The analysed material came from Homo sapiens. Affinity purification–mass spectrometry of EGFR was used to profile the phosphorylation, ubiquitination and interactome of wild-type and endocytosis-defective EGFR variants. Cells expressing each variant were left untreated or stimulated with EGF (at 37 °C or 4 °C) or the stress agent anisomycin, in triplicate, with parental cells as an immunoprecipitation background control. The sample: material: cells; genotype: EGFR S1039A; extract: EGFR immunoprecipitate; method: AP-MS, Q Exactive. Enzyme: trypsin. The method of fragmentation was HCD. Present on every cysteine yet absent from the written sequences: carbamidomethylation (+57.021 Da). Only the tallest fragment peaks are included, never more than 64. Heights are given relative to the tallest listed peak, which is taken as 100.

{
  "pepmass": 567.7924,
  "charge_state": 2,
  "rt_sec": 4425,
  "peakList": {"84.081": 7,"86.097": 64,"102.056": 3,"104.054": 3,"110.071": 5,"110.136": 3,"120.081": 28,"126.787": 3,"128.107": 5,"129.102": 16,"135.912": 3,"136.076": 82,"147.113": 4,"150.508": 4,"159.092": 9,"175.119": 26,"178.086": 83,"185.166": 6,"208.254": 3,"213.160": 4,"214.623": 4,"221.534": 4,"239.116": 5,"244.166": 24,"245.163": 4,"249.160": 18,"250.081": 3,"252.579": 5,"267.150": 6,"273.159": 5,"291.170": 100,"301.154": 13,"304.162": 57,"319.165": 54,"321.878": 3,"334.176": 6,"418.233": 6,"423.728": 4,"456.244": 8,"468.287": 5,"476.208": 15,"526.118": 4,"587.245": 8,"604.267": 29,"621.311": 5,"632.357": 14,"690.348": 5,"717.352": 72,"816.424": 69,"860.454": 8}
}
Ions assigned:
175.12: y1
304.16: y2
476.21: y4
604.27: y5
717.35: y6
816.42: y7
319.17: b2
418.23: b3
587.25: y5-NH3
301.15: b2-H2O
178.09: a1
291.17: a2
185.17: LV-CO internal
213.16: LV internal
86.10: Imm-L/I
102.06: Imm-E
136.08: Imm-Y
Leading candidate: [Acetyl]-YLVIQGDER, high
Chemical formula: C50H79N13O17
Intensity explained: 75%